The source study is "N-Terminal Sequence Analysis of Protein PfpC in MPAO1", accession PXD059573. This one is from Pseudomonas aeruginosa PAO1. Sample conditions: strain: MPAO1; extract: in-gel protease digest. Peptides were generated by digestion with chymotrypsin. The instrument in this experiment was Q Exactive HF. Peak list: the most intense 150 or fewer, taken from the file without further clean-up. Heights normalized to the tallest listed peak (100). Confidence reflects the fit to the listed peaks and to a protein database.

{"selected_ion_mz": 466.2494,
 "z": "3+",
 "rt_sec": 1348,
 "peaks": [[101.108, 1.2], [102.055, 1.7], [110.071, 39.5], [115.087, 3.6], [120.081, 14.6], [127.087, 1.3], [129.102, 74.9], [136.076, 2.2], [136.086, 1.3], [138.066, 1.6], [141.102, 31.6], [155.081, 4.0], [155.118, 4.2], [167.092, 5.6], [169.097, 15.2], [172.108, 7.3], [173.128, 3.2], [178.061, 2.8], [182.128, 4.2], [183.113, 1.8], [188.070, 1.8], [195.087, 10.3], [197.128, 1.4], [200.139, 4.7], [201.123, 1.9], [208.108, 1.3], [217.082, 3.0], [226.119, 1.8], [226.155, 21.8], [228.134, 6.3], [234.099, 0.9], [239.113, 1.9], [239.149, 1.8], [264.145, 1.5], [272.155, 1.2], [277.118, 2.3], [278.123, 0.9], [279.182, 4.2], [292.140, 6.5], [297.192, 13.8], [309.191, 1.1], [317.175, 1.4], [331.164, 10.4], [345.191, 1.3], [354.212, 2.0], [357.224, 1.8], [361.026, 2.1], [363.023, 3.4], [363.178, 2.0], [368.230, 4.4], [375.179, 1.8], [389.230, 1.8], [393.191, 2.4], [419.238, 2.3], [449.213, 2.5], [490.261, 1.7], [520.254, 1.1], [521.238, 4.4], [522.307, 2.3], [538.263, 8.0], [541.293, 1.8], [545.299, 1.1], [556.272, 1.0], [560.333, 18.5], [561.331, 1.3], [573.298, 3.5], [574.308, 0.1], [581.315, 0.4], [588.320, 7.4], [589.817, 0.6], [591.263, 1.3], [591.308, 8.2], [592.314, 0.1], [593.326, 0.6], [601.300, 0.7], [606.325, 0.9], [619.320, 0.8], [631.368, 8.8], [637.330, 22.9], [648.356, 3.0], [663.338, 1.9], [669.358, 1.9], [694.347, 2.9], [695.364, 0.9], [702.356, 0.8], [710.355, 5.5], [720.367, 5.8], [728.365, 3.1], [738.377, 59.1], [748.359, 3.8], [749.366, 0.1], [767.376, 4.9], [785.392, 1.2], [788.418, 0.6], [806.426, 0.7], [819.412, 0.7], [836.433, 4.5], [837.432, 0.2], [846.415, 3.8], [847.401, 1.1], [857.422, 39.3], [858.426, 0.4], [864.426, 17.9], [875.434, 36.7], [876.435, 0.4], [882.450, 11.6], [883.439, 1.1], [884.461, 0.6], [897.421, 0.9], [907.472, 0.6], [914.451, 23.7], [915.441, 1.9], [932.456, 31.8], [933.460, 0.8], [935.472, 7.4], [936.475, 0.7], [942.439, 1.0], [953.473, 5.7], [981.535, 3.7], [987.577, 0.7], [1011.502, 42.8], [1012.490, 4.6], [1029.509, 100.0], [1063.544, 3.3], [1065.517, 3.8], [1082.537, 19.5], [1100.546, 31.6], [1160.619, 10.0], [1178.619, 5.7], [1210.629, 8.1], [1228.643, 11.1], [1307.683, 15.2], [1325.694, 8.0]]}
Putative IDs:
1. APKAPGHTVRSEF, 0.99
Precursor mass error: +0.3 ppm
Share of listed intensity explained: 68%
Backbone bonds with an ion: 9 of 12
Species: Pseudomonas aeruginosa
Measured neutral mass: 1395.726 Da
Stretches of unproven order: R10-F13
Annotated peaks:
- 538.263: y(4)
- 637.330: y(5)
- 738.377: y(6)
- 875.434: y(7)
- 932.456: y(8)
- 1029.509: y(9)
- 1100.546: y(10)
- 1228.643: y(11)
- 1325.694: y(12)
- 169.097: b(2)
- 297.192: b(3)
- 368.230: b(4)
- 522.307: b(6)
- 277.118: y(2)-H2O
- 520.254: y(4)-H2O
- 521.238: y(4)-NH3
- 619.320: y(5)-H2O
- 720.367: y(6)-H2O
- 857.422: y(7)-H2O
- 914.451: y(8)-H2O
- 1011.502: y(9)-H2O
- 1012.490: y(9)-NH3
- 1082.537: y(10)-H2O
- 1210.629: y(11)-H2O
- 1307.683: y(12)-H2O
- 279.182: b(3)-H2O
- 141.102: a(2)
- 127.087: int PG-CO
- 155.081: int PG
- 167.092: int GH-CO
- 173.128: int TV-CO
- 183.113: int TV-H2O
- 195.087: int GH
- 200.139: int KA
- 201.123: int TV
- 217.082: int SE
- 226.119: int APG
- 226.155: int PK
- 239.113: int HT
- 292.140: int PGH
- 354.212: int KAPG
- 357.224: int TVR
- 363.178: int APGH
- 393.191: int PGHT
- 648.356: int PGHTVR
- 101.108: Imm-K
- 102.055: Imm-E
- 110.071: Imm-H
- 120.081: Imm-F
- 278.123: y(2)-H2O isotope
- 858.426: y(7)-H2O isotope
- 876.435: y(7) isotope
- 933.460: y(8) isotope